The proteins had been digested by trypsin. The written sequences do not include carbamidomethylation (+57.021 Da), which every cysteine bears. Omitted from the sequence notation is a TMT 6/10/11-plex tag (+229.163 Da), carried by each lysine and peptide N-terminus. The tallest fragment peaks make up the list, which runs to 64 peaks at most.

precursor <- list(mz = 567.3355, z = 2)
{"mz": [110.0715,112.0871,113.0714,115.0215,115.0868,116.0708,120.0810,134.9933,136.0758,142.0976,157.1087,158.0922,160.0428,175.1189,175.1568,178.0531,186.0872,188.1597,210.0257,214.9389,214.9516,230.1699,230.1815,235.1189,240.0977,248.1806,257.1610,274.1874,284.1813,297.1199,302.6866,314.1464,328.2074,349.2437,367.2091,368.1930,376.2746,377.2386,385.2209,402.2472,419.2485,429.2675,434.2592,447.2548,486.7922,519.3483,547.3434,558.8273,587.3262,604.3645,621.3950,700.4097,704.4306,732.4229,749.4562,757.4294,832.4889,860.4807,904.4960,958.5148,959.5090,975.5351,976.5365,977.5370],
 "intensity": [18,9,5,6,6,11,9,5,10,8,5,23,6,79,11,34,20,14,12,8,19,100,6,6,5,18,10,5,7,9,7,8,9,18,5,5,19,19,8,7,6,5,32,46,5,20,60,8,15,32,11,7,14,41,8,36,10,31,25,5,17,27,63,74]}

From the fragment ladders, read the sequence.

For precursor m/z 567.3355 and charge 2+: neutral mass 1132.656 Da.

Reading from the C-terminal end, the y series starts at water plus a proton (19.018):
y1 175.1189: +156.1011 = R
y2 274.1874: +99.0685 = V
y3 402.2472: +128.0598 = Q
y5 587.3262: +185.0790 = a gap that fits A + N, or G + Q (order open)
y6 700.4097: +113.0835 = L/I
y7 757.4294: +57.0197 = G
From the last y ion to the whole peptide (MH+): 376.23 = F with the terminal +229.16

The b series goes from the N-terminus, and its starting value is a proton (1.007):
b1 377.2386: +376.2313 = F with the terminal +229.16
b2 434.2592: +57.0206 = G
b3 547.3434: +113.0842 = L/I
b4 604.3645: +57.0211 = G
b5 732.4229: +128.0584 = Q
b6 860.4807: +128.0578 = Q
Last b -> MH+ - H2O (whole peptide): 255.17 = a gap that fits R + V (order open)

matched_peptide = FGIGQQVR; calculated_mass = 1132.656 Da. These steps cannot tell L from I.

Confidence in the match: almost certain, 99%
Peaks accounted for: 112.0871 (imm. R-NH3), 120.0810 (imm. F), 157.1087 (y1-H2O), 158.0922 (y1-NH3), 175.1189 (y1), 230.1699 (cleaved tag), 257.1610 (y2-NH3), 274.1874 (y2), 314.1464 (internal GQQ), 349.2437 (a1), 377.2386 (b1), 385.2209 (y3-NH3), 402.2472 (y3), 434.2592 (b2), 519.3483 (a3), 547.3434 (b3), 587.3262 (y5), 604.3645 (b4), 700.4097 (y6), 704.4306 (a5), 732.4229 (b5), 757.4294 (y7), 832.4889 (a6), 860.4807 (b6)